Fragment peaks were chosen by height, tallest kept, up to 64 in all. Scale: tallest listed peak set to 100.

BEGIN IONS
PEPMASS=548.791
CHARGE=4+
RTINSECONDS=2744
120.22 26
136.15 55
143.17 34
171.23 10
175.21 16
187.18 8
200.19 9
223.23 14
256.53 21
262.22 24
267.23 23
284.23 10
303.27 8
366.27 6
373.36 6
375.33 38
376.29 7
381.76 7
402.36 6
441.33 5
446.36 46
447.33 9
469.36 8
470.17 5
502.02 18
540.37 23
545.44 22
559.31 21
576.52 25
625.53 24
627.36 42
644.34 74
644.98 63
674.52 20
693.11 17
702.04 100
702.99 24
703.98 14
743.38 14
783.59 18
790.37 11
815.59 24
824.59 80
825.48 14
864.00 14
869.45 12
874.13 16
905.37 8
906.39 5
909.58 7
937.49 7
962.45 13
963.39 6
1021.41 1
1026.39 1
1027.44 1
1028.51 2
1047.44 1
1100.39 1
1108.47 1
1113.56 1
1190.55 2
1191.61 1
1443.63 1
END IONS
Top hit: NLRGVSYDGLDRSVDVAISR, probability 0.99
Modifications: none; Formula: C92H154N30O32; Theoretical neutral mass: 2191.1345 Da; Explained intensity: 62%; Backbone bonds with an ion: 13 of 19; Neutral mass: 2191.135 Da
Peaks accounted for: 136.15: imm. Y, 175.21: y1+, 200.19: a2+, 262.22: y2+, 366.27: b3-H2O+, 373.36: y10+++, 375.33: y3+, 376.29: y3+ isotope, 441.33: b4+, 446.36: y4+, 447.33: y4+ isotope, 502.02: y9++, 540.37: b5+, 545.44: y5+, 559.31: y10++, 627.36: b6+, 644.34: y12++, 693.11: y13-H2O++, 702.04: y13++, 783.59: y14++, 790.37: b7+, 815.59: b15-H2O++, 824.59: b15++, 874.13: b16++, 909.58: b17++, 962.45: b9+, 963.39: b9+ isotope, 1190.55: b11+, 1191.61: b11+ isotope

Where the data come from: The peptides come from proteins digested with trypsin. Instrument = Orbitrap Fusion; fragmentation = HCD. Fragment m/z values are accurate only to about 0.5.